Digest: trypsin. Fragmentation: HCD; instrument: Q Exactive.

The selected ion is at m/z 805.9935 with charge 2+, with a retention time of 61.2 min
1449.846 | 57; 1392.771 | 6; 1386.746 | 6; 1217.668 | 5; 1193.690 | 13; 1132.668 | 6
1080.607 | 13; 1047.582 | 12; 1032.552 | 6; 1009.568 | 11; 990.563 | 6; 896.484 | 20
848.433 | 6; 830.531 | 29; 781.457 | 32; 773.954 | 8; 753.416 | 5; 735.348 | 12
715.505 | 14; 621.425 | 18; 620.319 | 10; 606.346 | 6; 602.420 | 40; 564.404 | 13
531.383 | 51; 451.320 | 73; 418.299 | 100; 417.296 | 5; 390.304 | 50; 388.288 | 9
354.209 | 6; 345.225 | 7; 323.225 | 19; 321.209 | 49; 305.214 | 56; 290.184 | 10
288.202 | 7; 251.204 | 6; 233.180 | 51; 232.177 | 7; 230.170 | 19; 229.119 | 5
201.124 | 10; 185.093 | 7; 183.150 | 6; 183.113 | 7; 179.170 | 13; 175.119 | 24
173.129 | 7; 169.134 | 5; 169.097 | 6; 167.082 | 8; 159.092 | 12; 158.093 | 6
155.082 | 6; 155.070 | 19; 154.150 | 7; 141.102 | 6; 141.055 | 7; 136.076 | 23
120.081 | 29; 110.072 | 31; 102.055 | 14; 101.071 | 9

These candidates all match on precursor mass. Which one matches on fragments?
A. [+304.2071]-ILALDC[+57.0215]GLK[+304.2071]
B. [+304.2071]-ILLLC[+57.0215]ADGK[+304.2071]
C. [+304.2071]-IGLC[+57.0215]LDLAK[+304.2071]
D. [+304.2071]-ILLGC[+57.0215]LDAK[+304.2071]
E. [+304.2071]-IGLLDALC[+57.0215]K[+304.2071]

A - [+304.2071]-ILALDC[+57.0215]GLK[+304.2071]. How many b and y ions does each candidate match? 15 for A, 5 for B, 3 for C, 5 for D and 3 for E.

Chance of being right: 0.99
Assigned peaks:
  418.30 b1+
  451.32 y1+
  305.21 whole tag
  531.38 b2+
  390.30 a1+
  602.42 b3+
  781.46 y4+
  830.53 b5+
  896.48 y5+
  621.43 y3+
  715.51 b4+
  564.40 y2+
  1193.69 y8+
  1080.61 y7+
  1047.58 b7+
  1009.57 y6+
  201.12 int LD-CO
  990.56 b6+
  229.12 int LD